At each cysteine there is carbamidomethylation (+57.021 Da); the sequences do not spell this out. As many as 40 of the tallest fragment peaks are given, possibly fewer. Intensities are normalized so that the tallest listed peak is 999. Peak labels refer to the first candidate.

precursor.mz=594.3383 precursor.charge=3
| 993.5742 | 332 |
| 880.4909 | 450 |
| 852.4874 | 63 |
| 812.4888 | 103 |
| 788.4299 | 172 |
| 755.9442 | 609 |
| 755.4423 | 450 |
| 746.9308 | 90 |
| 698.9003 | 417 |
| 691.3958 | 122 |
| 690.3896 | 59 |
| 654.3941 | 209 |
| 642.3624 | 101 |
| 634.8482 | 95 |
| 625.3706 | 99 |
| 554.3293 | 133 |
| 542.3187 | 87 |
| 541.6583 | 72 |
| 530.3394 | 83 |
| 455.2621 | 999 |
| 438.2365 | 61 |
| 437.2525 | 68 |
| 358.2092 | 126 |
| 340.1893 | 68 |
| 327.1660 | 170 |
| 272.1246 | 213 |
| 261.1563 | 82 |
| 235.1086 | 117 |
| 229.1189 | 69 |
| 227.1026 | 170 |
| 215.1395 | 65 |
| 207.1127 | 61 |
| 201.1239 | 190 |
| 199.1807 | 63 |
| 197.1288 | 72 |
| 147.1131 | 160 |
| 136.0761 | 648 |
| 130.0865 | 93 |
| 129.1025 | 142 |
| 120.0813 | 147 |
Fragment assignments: 129.1025 = y1-H2O; 130.0865 = y1-NH3; 147.1131 = y1; 261.1563 = y2; 272.1246 = b2; 340.1893 = int PEL; 530.3394 = y4; 541.6583 = y13³⁺; 642.3624 = y10²⁺; 654.3941 = b5; 690.3896 = y11-NH3²⁺; 698.9003 = y11²⁺; 746.9308 = y12-NH3²⁺; 755.4423 = y12²⁺; 755.9442 = y12²⁺+i; 788.4299 = y6; 880.4909 = b7; 993.5742 = b8
Peptide: (+43.01)-DILLRPELEELRNK
Estimated probability: 0.99
PTMs: carbamylation on the N-terminus; Molecular formula: C77H133N23O25; Calculated mass: 1779.9843 Da; Precursor mass error: +4.9 ppm; Matched intensity: 51%; Bond coverage: 10 of 13; Species: Homo sapiens; Measured neutral mass: 1779.993 Da; Order not fixed by the main ion series: P6-E7, L11-R12

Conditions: Organism(s): Homo sapiens. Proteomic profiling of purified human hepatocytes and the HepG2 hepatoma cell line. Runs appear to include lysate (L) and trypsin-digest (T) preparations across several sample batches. The sample: method: Q Exactive, LC-MS/MS. The digesting enzyme was trypsin. Fragmentation mode: HCD.